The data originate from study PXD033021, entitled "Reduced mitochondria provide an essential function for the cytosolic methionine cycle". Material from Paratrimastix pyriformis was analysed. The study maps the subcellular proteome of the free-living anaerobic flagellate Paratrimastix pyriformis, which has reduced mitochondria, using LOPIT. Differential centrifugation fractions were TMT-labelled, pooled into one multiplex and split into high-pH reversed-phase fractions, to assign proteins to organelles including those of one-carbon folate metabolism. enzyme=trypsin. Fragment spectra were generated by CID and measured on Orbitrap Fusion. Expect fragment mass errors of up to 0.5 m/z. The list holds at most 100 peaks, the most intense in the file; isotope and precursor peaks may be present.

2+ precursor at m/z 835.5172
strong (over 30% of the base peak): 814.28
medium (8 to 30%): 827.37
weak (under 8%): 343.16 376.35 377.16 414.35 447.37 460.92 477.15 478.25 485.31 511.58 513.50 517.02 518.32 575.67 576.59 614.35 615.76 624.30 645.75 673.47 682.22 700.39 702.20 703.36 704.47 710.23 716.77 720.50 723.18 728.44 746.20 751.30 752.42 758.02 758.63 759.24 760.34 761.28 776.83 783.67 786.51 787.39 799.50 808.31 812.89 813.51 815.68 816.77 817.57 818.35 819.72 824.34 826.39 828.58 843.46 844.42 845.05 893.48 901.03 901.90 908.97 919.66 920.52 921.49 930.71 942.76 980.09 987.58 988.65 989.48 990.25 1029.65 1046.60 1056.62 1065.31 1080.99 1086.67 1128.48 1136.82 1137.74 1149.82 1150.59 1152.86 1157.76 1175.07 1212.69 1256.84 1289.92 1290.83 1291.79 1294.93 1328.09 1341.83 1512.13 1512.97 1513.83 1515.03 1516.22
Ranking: {"(tmt)-IAVTNVPLDAAK(tmt)": "99%"}
Modifications: a TMT 6/10/11-plex tag on the N-terminus and a TMT 6/10/11-plex tag on K12 | Formula: C70[13C]8H134N16[15N]2O21 | Theoretical neutral mass: 1669.0180 Da | Precursor error: +1.1 ppm | Explained intensity: 12% | Backbone bonds with an ion: 6 of 11 | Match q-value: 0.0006 | Protein: E3 ubiquitin-protein ligase (PAPYR_5673, A0ABQ8UGX6) | Protein's organism: Paratrimastix pyriformis
Peak assignments:
mz,ion
376.35,y1+
447.37,y2+
518.32,y3+
843.46,y6+
1157.76,y9+
513.50,b3+
614.35,b4+
1152.86,b9+
377.16,y1+ iso1
844.42,y6+ iso1